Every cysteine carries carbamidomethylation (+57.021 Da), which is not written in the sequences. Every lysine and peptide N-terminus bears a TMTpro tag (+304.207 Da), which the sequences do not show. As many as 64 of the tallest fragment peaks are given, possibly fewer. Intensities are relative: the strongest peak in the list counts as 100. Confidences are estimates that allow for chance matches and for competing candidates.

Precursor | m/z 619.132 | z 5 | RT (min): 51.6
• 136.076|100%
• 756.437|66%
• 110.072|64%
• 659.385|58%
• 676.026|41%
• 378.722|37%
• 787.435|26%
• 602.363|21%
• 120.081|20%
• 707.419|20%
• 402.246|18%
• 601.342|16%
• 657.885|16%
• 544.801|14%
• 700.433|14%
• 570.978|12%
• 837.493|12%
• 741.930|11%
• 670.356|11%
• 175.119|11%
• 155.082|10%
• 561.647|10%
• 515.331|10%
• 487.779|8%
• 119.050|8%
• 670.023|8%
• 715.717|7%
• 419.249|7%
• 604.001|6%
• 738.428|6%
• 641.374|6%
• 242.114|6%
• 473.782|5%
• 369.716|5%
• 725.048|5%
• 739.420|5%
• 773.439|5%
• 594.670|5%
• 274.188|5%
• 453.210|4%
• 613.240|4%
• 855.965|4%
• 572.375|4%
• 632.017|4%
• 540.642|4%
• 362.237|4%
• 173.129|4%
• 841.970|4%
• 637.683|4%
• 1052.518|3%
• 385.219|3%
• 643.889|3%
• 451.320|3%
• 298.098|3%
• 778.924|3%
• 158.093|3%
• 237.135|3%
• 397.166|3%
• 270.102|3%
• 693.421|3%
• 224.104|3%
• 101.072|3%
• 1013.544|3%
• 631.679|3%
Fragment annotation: 175.119 is y1, 274.188 is y2, 402.246 is y3, 515.331 is y4, 602.363 is y5, 659.385 is y6, 756.437 is y7, 378.722 is y7²⁺, 362.237 is b1, 572.375 is b3, 700.433 is b4, 837.493 is b5, 419.249 is b5²⁺, 487.779 is b6²⁺, 544.801 is b7²⁺, 601.342 is b8²⁺, 657.885 is b9²⁺, 707.419 is b10²⁺, 787.435 is b11²⁺, 855.965 is b12²⁺, 570.978 is b12³⁺, 604.001 is b13³⁺, 637.683 is b14³⁺, 1013.544 is b15²⁺, 676.026 is b15³⁺, 725.048 is b16³⁺, 158.093 is y1-NH3, 385.219 is y3-NH3, 641.374 is y6-H2O, 738.428 is y7-H2O, 369.716 is y7-H2O²⁺, 778.924 is b11-NH3²⁺, 155.082 is int(PG), 224.104 is int(PGS-H2O), 237.135 is int(HV), 242.114 is int(PGS), 270.102 is int(CH-CO), 298.098 is int(CH), 397.166 is int(VCH), 453.210 is int(HVTD), 101.072 is Q immonium, 110.072 is H immonium, 120.081 is F immonium, 136.076 is Y immonium
Candidate peptides:
  GPLQHHNLLVCHVTDFYPGSIQVR (secure, 99%)
Modifications: only the fixed ones; Molecular formula: C133[13C]7H216N38[15N]2O37S; Calculated monoisotopic mass: 3090.6146 Da; Share of listed intensity explained: 86%; Neutral mass: 3090.624 Da; Order taken from the database: P2-L3

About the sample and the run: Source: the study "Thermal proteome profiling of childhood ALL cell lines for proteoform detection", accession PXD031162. Sample: Homo sapiens. Sample conditions: material: cells; health: childhood B cell precursor acute lymphoblastic leukemia; extract: soluble protein after heat treatment; fraction: 55. Cleaved with trypsin. Fragmentation was carried out by HCD, with Q Exactive HF as the instrument.